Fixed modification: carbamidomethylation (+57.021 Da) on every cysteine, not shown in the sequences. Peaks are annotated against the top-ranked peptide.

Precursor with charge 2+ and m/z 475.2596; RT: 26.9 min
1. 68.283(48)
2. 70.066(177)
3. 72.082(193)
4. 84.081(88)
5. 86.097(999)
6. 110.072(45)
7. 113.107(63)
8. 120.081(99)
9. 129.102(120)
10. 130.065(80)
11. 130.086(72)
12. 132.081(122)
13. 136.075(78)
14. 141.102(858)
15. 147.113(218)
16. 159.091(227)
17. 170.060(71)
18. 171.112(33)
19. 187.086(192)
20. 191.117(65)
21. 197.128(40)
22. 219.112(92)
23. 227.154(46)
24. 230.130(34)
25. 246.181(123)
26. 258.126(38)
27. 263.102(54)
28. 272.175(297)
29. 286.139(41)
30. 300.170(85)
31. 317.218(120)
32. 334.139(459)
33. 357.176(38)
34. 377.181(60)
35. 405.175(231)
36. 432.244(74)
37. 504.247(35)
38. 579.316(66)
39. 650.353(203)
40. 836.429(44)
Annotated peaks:
72.082 → immonium V
84.081 → immonium K-17
86.097 → immonium L/I
120.081 → immonium F
129.102 → y1-18
130.086 → y1-17
147.113 → y1
159.091 → immonium W
171.112 → internal AV
191.117 → internal AF-28
219.112 → internal AF
246.181 → y2
263.102 → internal FD
272.175 → a2
286.139 → internal DAV
300.170 → b2
317.218 → y3
334.139 → internal AFD
405.175 → internal AFDA
432.244 → y4
579.316 → y5
650.353 → y6
836.429 → y7
First choice: LWAFDAVK, probability 99%
Modifications: none
Error: -2.4 ppm
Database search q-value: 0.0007
Protein match: Protein AMBP (AMBP, P02760)
Organism: Homo sapiens
Measured neutral mass: 948.505 Da
Cleavage: one end was not made by the enzyme
Residues the ladder does not order: none

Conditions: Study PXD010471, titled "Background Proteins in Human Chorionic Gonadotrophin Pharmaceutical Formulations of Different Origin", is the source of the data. Sample origin: Homo sapiens. The study surveys proteins other than human chorionic gonadotrophin in commercial hCG pharmaceutical formulations. Several batches of urine-derived products and one recombinant product were digested and analysed by shotgun proteomics to identify contaminating urinary proteins. The proteins underwent trypsin digestion. Acquisition: HCD on Q Exactive.